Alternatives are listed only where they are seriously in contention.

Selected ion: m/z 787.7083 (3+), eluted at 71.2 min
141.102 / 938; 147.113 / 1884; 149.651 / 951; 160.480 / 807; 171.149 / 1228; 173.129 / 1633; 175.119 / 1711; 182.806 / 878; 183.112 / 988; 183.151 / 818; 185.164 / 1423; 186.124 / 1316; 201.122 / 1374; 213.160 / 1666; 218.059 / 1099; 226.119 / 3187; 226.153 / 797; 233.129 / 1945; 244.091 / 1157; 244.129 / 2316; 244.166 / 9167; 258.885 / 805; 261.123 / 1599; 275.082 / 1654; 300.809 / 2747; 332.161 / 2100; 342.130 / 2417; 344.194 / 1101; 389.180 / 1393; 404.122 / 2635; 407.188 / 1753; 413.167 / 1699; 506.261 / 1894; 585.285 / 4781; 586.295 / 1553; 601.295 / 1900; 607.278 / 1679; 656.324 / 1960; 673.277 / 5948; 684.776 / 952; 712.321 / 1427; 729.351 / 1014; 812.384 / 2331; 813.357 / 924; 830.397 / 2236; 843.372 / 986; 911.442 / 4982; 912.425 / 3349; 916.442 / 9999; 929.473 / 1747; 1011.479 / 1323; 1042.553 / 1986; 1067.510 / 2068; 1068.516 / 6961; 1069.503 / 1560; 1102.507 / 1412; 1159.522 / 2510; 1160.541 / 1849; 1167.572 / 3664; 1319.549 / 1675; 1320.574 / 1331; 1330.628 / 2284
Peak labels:
| m/z | ion |
|---|---|
| 147.113 | y1 +K |
| 244.166 | y2 +P |
| 585.285 | y5 +PED |
| 656.324 | y6 +A |
| 916.442 | y8 +PY |
| 1102.507 | y10 +GE |
| 1159.522 | y11 +G |
| 1319.549 | y12 +C[Carbamidomethyl] |
| 344.194 | b3 +SAK[Carbamidomethyl] |
| 601.295 | b5 +EQ |
| 729.351 | b7 +GA |
| 830.397 | b8 +T |
| 929.473 | b9 +V |
| 1042.553 | b10 +L |
| 226.153 | y2-H2O |
| 712.321 | b7-NH3 |
| 812.384 | b8-H2O |
| 407.188 | b8-NH3^2 |
| 173.129 | int TV-CO |
| 183.112 | int TV-H2O |
| 185.164 | int VL-CO |
| 201.122 | int TV |
| 213.160 | int VL |
| 218.059 | int C[Carbamidomethyl]G |
| 233.129 | int PY-CO |
| 244.091 | int GGE |
| 261.123 | int PY |
| 275.082 | int C[Carbamidomethyl]GG |
| 332.161 | int PYA |
| 342.130 | int PED |
| 404.122 | int C[Carbamidomethyl]GGE |
| 413.167 | int APED |
Peptide call: SAK[Carbamidomethyl]EQGATVLC[Carbamidomethyl]GGEPYAPEDPK
Confidence: 55%
Lower-ranked matches: [Carbamidomethyl]-SAKEQGATVLC[Carbamidomethyl]GGEPYAPEDPK (20%)
Neutral mass: 2360.103 Da

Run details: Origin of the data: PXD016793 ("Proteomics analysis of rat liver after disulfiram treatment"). Taxon: Rattus norvegicus. Sample conditions: strain: Sprague-Dawley; material: liver; treatment: disulfiram; dose: 100 mg/kg body weight; medium: standard diet; time: 12 weeks. The protein sample was treated with trypsin for digestion. How were the spectra acquired? On Q Exactive, using HCD.